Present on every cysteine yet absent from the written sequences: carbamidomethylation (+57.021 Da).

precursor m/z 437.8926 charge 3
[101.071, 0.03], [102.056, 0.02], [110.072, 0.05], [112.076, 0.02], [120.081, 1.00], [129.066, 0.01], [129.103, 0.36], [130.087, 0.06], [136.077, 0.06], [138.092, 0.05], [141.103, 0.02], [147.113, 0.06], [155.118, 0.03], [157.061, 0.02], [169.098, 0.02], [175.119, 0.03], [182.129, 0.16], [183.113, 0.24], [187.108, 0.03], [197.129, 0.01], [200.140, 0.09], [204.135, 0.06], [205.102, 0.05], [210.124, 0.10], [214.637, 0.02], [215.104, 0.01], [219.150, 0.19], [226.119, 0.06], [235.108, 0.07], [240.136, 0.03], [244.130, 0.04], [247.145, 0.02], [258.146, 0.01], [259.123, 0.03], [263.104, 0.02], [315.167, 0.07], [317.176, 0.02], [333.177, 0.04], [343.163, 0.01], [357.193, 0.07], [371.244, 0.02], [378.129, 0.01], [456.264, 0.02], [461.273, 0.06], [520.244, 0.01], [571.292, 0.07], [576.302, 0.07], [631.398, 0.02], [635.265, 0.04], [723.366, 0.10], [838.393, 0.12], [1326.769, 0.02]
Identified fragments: 147.113 = y1 | 204.135 = y2 | 333.177 = y3 | 461.273 = y4 | 576.302 = y5 | 723.366 = y6 | 838.393 = y7 | 129.103 = y1-H2O | 130.087 = y1-NH3 | 187.108 = y2-NH3 | 315.167 = y3-H2O | 210.124 = b2-H2O | 357.193 = b3-H2O | 456.264 = b4-H2O | 571.292 = b5-H2O | 101.071 = a1 | 200.140 = a2 | 215.104 = internal-VD | 219.150 = internal-VF-CO | 235.108 = internal-DF-CO | 240.136 = internal-KE-H2O | 244.130 = internal-DK | 247.145 = internal-VF | 258.146 = internal-KE | 263.104 = internal-DF | 378.129 = internal-DFD | 520.244 = internal-FDKE | 102.056 = immonium E | 120.081 = immonium F
Interpretation: QVFVDFDKEGK
Reliability: 0.99
Close rivals: none in contention
Modifications: none
Elemental formula: C60H90N14O19
Calculated mass: 1310.6507 Da
Intensity explained: 74%
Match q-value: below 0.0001
Source protein: PQQ-binding-like beta-propeller repeat protein (FUT82_05460, A0A0B7GUK1)
Residues: 269-279
Residues the ladder does not order: Q1-V4

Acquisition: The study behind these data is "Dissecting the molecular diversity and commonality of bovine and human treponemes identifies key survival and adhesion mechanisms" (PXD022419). Conditions of this sample: material: cell pellet. For digestion, trypsin was used. Instrument of acquisition: Q Exactive.